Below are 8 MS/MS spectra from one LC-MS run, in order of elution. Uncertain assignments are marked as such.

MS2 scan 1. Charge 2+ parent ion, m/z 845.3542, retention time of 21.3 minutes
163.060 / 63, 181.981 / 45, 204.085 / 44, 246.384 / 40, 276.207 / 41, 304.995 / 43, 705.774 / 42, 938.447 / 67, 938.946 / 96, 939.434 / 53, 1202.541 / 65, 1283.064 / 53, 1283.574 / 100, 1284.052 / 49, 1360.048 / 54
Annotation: y10 = 1283.574
Best match: YQDDFLLDESEC(+57.02)R
Probability: 40%
Observed mass: 1688.694 Da

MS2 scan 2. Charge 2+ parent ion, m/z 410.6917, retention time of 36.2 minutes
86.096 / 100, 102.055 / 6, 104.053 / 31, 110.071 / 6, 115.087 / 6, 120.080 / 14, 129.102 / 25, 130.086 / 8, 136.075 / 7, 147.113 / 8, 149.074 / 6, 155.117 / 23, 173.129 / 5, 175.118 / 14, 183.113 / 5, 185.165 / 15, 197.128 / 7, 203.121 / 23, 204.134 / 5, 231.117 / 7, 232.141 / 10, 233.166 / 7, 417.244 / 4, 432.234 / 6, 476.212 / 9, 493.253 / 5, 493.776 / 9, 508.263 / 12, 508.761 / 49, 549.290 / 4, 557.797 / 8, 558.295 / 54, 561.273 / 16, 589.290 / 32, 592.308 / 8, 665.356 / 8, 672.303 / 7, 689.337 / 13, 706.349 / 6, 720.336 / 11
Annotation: -
Best match: not identified
Observed mass: 819.369 Da

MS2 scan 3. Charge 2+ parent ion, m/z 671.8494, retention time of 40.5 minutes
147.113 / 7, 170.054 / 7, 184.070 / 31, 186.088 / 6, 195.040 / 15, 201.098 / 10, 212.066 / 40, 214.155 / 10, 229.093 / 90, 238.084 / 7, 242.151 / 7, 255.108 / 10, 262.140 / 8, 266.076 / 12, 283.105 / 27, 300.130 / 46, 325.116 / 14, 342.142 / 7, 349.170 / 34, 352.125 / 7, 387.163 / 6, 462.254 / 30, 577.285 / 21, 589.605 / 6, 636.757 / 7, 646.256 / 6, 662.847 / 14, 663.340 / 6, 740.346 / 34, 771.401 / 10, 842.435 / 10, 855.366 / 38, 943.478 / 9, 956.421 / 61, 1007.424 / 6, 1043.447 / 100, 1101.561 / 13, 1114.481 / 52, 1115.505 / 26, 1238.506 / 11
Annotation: y7 = 771.401 | y8 +A = 842.435 | y9 +T = 943.478 | y11 +GT = 1101.561 | b2 +QL = 242.151 | a2 = 214.155 | parent-H2O++ = 662.847 | parent-NH3++ = 663.340
Best match: QLGTTATPAPETR
Probability: 65%
Observed mass: 1341.684 Da
Likely also present: NNASTDYDLSDK, charge 2, m/z 671.79; its peaks: y1 = 147.113 | b2 = 229.093 | y2 = 262.140 | b3 = 300.130 | y3 = 349.170 | b4 = 387.163 | y4 = 462.254 | y5 = 577.285 | y6 = 740.346 | y8 = 956.421

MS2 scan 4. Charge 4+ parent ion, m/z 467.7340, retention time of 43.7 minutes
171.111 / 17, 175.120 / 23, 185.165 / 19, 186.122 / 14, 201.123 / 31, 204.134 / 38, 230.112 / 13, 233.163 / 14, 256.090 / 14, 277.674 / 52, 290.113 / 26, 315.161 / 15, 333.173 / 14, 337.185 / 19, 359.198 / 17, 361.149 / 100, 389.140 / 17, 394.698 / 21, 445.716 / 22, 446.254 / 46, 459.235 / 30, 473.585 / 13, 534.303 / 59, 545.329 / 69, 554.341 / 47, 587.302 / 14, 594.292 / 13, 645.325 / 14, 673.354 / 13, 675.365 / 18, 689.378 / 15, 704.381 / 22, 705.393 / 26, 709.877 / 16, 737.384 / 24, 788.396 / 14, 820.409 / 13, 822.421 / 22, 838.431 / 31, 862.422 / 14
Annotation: y1 +R = 175.120 | y4 +IAW = 545.329 | y12++ = 675.365 | b4 = 359.198 | b9++ = 445.716
Best match: TGSIC(+57.02)AGSRNTAFIAWR
Probability: 40%
Observed mass: 1866.907 Da

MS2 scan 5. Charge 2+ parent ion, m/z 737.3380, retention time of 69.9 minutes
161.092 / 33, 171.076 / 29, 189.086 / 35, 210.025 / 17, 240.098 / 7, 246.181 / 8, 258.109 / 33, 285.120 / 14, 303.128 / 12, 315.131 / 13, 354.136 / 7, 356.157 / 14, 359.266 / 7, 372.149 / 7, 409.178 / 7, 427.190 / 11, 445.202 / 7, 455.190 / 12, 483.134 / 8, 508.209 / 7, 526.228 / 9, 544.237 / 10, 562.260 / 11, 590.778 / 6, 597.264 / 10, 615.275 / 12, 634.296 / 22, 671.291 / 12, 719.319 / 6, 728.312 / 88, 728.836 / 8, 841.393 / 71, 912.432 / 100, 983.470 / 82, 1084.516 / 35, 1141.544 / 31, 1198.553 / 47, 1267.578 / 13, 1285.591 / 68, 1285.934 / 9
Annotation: -
Best match: not identified
Observed mass: 1472.661 Da

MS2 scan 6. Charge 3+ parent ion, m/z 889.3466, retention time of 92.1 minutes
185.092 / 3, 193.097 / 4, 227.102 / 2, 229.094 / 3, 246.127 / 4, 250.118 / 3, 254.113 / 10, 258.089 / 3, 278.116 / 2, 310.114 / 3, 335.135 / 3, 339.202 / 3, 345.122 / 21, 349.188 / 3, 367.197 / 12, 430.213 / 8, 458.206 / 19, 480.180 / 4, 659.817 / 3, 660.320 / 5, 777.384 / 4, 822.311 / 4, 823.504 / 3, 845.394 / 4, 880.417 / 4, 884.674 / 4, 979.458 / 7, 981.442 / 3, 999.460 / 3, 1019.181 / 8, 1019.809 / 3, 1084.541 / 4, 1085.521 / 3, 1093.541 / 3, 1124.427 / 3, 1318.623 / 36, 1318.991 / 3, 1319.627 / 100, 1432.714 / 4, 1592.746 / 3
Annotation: -
Best match: no reliable match
Observed mass: 2665.018 Da

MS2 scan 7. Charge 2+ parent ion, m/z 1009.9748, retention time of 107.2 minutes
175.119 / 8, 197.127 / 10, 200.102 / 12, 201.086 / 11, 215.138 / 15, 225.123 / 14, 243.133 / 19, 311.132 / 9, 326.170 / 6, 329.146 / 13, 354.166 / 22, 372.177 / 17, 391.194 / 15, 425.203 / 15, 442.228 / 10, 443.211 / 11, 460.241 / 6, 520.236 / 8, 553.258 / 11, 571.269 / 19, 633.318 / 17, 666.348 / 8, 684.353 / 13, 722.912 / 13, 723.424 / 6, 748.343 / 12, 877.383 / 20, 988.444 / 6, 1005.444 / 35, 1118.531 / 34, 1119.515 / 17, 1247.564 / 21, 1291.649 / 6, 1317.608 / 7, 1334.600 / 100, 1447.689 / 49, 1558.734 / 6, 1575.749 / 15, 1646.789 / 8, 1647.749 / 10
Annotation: -
Best match: no reliable match
Observed mass: 2017.935 Da
Part of the spectrum fits: ELEAQISELQEDLESER, charge 2, m/z 1009.48; its peaks: y1 = 175.119 | b2 = 243.133 | b3 = 372.177 | y3 = 391.194 | b4 = 443.211 | y4 = 520.236 | b5 = 571.269 | y5 = 633.318 | b6 = 684.353 | y6 = 748.343 | y8 = 1005.444 | y9 = 1118.531 | y11 = 1334.600 | y12 = 1447.689 | y13 = 1575.749 | y14 = 1646.789

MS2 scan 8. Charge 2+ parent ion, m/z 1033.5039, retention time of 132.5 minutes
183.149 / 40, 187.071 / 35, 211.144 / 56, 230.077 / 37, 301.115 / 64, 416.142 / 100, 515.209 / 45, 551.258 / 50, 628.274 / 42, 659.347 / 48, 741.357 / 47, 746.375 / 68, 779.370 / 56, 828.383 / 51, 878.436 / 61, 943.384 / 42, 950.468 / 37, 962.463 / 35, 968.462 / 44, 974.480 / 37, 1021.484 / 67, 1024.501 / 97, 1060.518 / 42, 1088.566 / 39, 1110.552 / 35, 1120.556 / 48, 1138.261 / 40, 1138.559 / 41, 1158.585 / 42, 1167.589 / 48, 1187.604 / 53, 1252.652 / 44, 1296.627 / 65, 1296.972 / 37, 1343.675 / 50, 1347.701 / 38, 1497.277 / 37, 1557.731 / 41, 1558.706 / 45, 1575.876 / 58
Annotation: -
Best match: no confident match
Observed mass: 2064.993 Da

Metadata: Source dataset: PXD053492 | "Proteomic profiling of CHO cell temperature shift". Organism(s): Cricetulus griseus. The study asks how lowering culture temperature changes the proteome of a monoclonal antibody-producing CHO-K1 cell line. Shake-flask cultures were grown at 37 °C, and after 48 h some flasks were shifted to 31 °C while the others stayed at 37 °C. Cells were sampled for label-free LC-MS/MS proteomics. Sample conditions: strain: CHO-K1 (monoclonal antibody producing); material: cells; medium: SFM-II; treatment: temperature shift to 31 °C. The peptides come from proteins digested with trypsin. For these measurements the instrument was Orbitrap Eclipse and fragmentation was done by HCD.